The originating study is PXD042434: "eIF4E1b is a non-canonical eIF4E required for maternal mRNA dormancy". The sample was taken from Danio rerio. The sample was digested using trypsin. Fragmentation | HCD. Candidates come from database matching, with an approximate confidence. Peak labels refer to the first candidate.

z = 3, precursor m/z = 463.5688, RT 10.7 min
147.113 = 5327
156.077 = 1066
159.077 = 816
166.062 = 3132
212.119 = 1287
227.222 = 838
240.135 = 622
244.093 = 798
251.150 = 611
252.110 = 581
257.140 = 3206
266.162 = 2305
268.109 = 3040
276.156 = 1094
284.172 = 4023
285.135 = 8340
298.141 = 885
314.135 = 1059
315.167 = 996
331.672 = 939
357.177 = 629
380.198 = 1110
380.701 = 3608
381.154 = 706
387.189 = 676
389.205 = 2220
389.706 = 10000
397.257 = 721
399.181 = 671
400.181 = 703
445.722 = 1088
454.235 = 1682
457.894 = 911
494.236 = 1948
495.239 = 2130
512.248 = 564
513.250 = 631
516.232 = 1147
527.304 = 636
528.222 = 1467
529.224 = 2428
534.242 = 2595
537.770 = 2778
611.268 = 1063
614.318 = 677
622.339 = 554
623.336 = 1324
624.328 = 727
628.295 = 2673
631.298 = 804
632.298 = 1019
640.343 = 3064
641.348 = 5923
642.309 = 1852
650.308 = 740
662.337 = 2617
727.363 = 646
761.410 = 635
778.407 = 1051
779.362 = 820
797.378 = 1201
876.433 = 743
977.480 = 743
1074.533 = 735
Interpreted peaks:
ion	m/z
y1 +K	147.113
y2 +E	276.156
y4 +EE	534.242
y5 +K	662.337
y5^2	331.672
y6 +V	761.410
y7 +D	876.433
y8 +T	977.480
y9 +P	1074.533
y9^2	537.770
b3 +KGE	315.167
b5^2 +PT	257.140
b6 +D	628.295
b7 +V	727.363
y3-H2O	387.189
y4-H2O	516.232
b3-NH3	298.141
b6-NH3	611.268
parent-NH3^3	457.894
internal PTD	314.135
Proposed sequence: KGEPTDVKEEEK (confidence 0.99)
Theoretical neutral mass: 1387.6831 Da | Share of listed intensity explained: 28% | Bonds covered: 8 of 11 | Protein: Histone deacetylase 1 (hdac1, A0A2R8QIW0) | Observed mass: 1387.685 Da | Order not shown by the fragments: K1-E3
Apparently also in the isolation window: FHNEIHK, charge 2, m/z 462.74; its peaks: y2 284.172, b2 285.135, y3 397.257, b3 399.181, b4 528.222, y5 640.343